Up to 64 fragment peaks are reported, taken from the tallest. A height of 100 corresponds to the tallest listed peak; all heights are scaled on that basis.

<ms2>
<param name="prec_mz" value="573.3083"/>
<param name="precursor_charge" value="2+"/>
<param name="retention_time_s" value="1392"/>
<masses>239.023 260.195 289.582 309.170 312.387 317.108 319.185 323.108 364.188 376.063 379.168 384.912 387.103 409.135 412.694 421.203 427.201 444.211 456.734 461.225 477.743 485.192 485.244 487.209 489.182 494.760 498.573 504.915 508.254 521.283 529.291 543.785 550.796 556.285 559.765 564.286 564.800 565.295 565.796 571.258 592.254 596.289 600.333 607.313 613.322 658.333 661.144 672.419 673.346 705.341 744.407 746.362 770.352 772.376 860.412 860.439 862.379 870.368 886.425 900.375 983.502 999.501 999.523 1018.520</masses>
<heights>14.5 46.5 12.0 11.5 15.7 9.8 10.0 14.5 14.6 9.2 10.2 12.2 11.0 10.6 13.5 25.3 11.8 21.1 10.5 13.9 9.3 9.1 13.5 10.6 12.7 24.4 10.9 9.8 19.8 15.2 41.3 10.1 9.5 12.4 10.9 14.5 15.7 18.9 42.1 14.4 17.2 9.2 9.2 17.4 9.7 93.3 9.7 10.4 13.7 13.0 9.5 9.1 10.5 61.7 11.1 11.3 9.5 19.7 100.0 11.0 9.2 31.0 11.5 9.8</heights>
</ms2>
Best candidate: (cam)-RLAMENNIK 20%; else RLAM(cam)ENNIK 10%; else anything else 70%
Localization is not certain.
Precursor neutral mass: 1144.602 Da
Assigned peaks (best match): 260.195 = y2, 309.170 = y5++, 529.291 = b4, 564.800 = precursor-NH3++, 658.333 = b5, 772.376 = b6, 886.425 = b7, 999.501 = b8

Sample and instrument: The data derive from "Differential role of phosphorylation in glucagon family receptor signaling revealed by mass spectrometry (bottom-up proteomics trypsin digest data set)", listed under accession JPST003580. The origin of the sample is Homo sapiens. Conditions of this sample: strain: FreeStyle 293-F; material: cells; treatment: GIP (1-42); dose: 1 µM; time: 10 min. Cleavage enzyme: trypsin.